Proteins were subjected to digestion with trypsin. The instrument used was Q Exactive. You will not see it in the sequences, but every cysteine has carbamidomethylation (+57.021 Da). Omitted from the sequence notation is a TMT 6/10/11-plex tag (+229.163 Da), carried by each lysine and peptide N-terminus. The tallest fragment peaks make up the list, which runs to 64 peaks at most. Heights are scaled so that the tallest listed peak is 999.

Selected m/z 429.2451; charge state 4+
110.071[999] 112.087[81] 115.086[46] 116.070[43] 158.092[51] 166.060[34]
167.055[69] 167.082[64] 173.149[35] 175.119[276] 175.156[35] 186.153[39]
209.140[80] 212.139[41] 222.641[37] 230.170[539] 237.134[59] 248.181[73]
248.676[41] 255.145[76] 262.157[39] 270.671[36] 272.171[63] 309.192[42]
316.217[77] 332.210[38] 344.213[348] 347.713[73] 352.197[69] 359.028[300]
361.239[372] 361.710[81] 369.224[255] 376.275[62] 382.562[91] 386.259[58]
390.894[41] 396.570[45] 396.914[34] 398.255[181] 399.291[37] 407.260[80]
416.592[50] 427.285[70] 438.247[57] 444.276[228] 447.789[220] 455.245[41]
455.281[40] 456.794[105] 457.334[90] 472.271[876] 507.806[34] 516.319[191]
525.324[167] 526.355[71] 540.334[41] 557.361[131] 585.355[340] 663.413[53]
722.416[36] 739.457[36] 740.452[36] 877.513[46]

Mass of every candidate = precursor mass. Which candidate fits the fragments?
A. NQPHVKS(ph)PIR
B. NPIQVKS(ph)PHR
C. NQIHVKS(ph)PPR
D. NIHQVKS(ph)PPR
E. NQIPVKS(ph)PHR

C, NQIHVKS(ph)PPR. The b and y ions that match come to 3 for A, 2 for B, 8 for C, 6 for D and 4 for E.

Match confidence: 99%
Fragment assignments:
- 110.071: imm. H
- 112.087: imm. R-NH3
- 158.092: y1-NH3
- 175.119: y1
- 209.140: internal HV-CO
- 230.170: cleaved tag
- 237.134: internal HV
- 255.145: y2-NH3
- 272.171: y2
- 316.217: a1
- 344.213: b1
- 352.197: y3-NH3
- 361.710: b4 2+
- 369.224: y3
- 398.255: y5-H3PO4 2+
- 438.247: y4-H3PO4
- 444.276: a2
- 447.789: y6-H3PO4 2+
- 455.245: b2-NH3
- 457.334: internal VK
- 472.271: b2
- 516.319: y7-H3PO4 2+
- 557.361: a3
- 585.355: b3
- 722.416: b4